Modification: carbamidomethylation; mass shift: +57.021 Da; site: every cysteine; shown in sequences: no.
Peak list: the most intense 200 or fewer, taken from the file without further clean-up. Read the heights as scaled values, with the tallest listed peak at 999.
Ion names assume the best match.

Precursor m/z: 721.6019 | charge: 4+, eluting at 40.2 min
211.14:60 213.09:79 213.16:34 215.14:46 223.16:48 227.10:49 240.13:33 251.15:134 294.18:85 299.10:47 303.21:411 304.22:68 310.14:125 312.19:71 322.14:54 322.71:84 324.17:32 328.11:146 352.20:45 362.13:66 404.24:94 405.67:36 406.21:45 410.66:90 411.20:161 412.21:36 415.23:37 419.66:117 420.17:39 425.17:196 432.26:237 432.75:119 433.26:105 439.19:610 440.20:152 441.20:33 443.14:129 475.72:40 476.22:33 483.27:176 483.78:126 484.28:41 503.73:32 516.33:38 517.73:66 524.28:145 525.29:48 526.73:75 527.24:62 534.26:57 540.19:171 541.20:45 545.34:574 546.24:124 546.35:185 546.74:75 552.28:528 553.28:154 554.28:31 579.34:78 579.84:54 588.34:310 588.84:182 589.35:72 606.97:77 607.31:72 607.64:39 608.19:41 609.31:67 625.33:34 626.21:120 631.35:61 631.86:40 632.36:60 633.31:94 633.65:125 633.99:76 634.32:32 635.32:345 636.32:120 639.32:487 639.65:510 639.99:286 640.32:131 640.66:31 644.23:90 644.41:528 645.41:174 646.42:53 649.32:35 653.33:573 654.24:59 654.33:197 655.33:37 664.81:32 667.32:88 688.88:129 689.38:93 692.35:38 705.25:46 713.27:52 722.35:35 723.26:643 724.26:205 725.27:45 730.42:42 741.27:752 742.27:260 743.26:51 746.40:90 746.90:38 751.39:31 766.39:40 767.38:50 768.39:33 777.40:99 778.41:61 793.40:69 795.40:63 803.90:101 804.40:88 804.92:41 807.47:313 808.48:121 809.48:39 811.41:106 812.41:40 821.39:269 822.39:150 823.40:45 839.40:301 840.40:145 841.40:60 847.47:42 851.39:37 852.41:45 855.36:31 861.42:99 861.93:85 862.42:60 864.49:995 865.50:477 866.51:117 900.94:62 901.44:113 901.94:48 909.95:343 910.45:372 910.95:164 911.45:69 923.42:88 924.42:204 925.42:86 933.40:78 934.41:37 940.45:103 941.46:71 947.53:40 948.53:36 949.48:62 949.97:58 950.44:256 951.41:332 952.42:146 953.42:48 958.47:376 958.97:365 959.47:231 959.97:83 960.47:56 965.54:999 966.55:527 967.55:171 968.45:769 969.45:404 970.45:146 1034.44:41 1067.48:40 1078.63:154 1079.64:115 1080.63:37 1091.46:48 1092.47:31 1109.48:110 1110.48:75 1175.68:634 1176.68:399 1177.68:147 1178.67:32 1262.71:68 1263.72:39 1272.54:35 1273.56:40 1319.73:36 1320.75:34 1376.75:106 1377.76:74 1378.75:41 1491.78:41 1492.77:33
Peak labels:
| m/z | ion |
|---|---|
| 965.54 | y8 |
| 864.49 | y7 |
| 968.45 | b8 |
| 1175.68 | y10 |
| 439.19 | b4 |
| 545.34 | y4 |
| 653.33 | b6 |
| 552.28 | b5 |
| 644.41 | y5 |
| 966.55 | y8 iso1 |
| 639.65 | y18+++ iso1 |
| 639.32 | y18+++ |
| 865.50 | y7 iso1 |
| 303.21 | y2 |
| 969.45 | b8 iso1 |
| 1176.68 | y10 iso1 |
| 958.47 | y18++ |
| 910.45 | y17++ iso1 |
| 958.97 | y18++ iso1 |
| 635.32 | b6-H2O |
| 909.95 | y17++ |
| 807.47 | y6 |
| 588.34 | y10++ |
| 839.40 | b7 |
| 639.99 | y18+++ iso2 |
| 821.39 | b7-H2O |
| 950.44 | b8-H2O |
| 432.26 | y3 |
| 959.47 | y18++ iso2 |
| 654.33 | b6 iso1 |
| 425.17 | int PPDD |
| 546.35 | y4 iso1 |
| 588.84 | y10++ iso1 |
| 483.27 | y8++ |
| 645.41 | y5 iso1 |
| 540.19 | int PPDDD |
| 967.55 | y8 iso2 |
| 910.95 | y17++ iso2 |
| 411.20 | b7-H2O++ |
| 1078.63 | y9 |
| 553.28 | b5 iso1 |
| 440.20 | b4 iso1 |
| 822.39 | b7-H2O iso1 |
| 1177.68 | y10 iso2 |
| 970.45 | b8 iso2 |
| 328.11 | int PDD |
| 840.40 | b7 iso1 |
| 524.28 | a5 |
| 251.15 | int HL |
| 640.32 | y18+++ iso3 |
| 443.14 | int PDDD |
| 688.88 | y13++ |
| 483.78 | y8++ iso1 |
| 310.14 | int PPD |
| 808.48 | y6 iso1 |
| 636.32 | b6-H2O iso1 |
| 432.75 | y7++ |
| 866.51 | y7 iso2 |
| 1079.64 | y9 iso1 |
| 901.44 | y17-NH3++ |
| 811.41 | a7 |
| 1376.75 | y13 |
| 433.26 | y7++ iso1 |
| 940.45 | a8 |
| 803.90 | y15++ |
| 861.42 | y16++ |
| 404.24 | y6++ |
| 689.38 | y13++ iso1 |
| 746.40 | y14++ |
| 804.40 | y15++ iso1 |
| 294.18 | int PLT-H2O |
| 861.93 | y16++ iso1 |
| 322.71 | y5++ |
| 959.97 | y18++ iso3 |
| 213.09 | int PD |
| 579.34 | y10-H2O++ |
| 606.97 | y17+++ |
| 1377.76 | y13 iso1 |
| 589.35 | y10++ iso2 |
| 312.19 | int PLT |
| 941.46 | a8 iso1 |
| 911.45 | y17++ iso3 |
| 1262.71 | y11 |
| 304.22 | y2 iso1 |
| 900.94 | y17-H2O++ |
| 841.40 | b7 iso2 |
| 862.42 | y16++ iso2 |
| 211.14 | int PL |
| 949.97 | y18-NH3++ |
| 579.84 | y10-H2O++ iso1 |
| 322.14 | int TGY |
| 646.42 | y5 iso2 |
| 227.10 | int EP |
| 525.29 | a5 iso1 |
| 901.94 | y17-NH3++ iso1 |
| 223.16 | int HL-CO |
| 215.14 | int LT |
| 823.40 | b7-H2O iso2 |
| 352.20 | int HLT |
| 541.20 | int PPDDD iso1 |
| 847.47 | y7-NH3 |
| 484.28 | y8++ iso2 |
| 1491.78 | y14 |
| 947.53 | y8-H2O |
| 812.41 | a7 iso1 |
| 475.72 | b8-H2O++ |
| 1263.72 | y11 iso1 |
| 809.48 | y6 iso2 |
| 746.90 | y14++ iso1 |
| 1080.63 | y9 iso2 |
| 415.23 | y3-NH3 |
| 655.33 | b6 iso2 |
| 1319.73 | y12 |
| 948.53 | y8-H2O iso1 |
| 625.33 | a6 |
| 213.16 | int VI |
| 1492.77 | y14 iso1 |
| 476.22 | b8-H2O++ iso1 |
| 441.20 | b4 iso2 |
| 324.17 | int SVH |
| 554.28 | b5 iso2 |
Candidate: DSVHLTWEPPDDDGGSPLTGYVIEKR
Match probability: 0.99
Theoretical neutral mass: 2882.3723 Da; Mass error: +2.2 ppm; Bonds covered: 21 of 25; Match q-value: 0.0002; Stretches of unproven order: D1-H4, K25-R26

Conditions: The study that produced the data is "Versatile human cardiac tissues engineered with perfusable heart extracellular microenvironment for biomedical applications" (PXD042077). Sample origin: Sus scrofa domesticus. Sample details: material: decellularized heart extracellular matrix hydrogel. Proteins were digested with trypsin. Instrument used: Q Exactive HF. Fragmentation used: HCD.